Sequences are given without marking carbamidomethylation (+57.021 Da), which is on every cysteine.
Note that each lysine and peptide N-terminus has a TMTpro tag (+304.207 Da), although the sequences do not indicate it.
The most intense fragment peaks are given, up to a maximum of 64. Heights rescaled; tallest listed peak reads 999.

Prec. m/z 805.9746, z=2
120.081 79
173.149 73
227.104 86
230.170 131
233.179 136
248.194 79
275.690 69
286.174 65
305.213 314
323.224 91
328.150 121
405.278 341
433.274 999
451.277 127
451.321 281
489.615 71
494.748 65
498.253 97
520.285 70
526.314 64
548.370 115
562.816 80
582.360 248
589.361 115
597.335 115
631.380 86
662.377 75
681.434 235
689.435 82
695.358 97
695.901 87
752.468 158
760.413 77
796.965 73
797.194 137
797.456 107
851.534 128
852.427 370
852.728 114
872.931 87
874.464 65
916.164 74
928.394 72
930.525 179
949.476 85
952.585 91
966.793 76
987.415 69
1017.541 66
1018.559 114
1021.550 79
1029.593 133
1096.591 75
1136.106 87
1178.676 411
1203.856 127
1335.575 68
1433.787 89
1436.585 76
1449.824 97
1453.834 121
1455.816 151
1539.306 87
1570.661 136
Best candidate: QPETVAVMK - 0.99
Molecular formula: C59[13C]14H125N13[15N]4O20S | Calculated monoisotopic mass: 1609.9359 Da | Share of listed intensity explained: 47% | From protein: Carboxypeptidase M (CPM, P14384) | Location: 168-176 | Organism: Homo sapiens | Neutral mass: 1609.935 Da | Order taken from the database: P2-E3
Explained peaks: 227.104 (internal PE), 305.213 (whole tag), 328.150 (internal PET), 405.278 (a1), 433.274 (b1), 451.321 (y1), 498.253 (internal PETVA), 582.360 (y2), 631.380 (a3), 681.434 (y3), 752.468 (y4), 760.413 (b4), 796.965 (prec-H2O++), 851.534 (y5), 930.525 (b6), 952.585 (y6), 1029.593 (b7), 1178.676 (y8)

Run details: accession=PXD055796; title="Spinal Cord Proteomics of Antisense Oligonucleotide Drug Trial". The sample was taken from Homo sapiens. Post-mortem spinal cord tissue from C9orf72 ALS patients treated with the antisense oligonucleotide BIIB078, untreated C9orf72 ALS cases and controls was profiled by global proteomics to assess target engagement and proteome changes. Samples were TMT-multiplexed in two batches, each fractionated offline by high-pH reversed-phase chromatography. Conditions of this sample: run type: fraction series; material: spinal cord tissue; extract: high-pH reversed-phase peptide fraction; fraction: 86. Digestion was done with trypsin. Instrument and fragmentation method: Orbitrap Astral, HCD.